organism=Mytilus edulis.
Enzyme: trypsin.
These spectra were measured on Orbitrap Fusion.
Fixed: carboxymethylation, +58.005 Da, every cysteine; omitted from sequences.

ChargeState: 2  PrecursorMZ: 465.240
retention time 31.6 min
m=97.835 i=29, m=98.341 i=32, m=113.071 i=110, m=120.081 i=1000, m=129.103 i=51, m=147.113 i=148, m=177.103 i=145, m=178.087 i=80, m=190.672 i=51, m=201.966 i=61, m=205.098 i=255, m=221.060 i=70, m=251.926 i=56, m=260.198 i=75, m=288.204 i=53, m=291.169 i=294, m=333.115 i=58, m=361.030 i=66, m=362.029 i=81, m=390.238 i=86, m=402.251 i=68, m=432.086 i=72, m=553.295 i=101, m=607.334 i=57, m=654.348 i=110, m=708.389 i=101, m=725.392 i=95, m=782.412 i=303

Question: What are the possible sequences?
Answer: {"FGATYVGSK": "confident"}

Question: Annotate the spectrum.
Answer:
imm(F)	120.081
y8	782.412
y3	291.169
b2	205.098
y1	147.113
a2	177.103
y6	654.348
y5	553.295
y7	725.392
y4	390.238
y1-H2O	129.103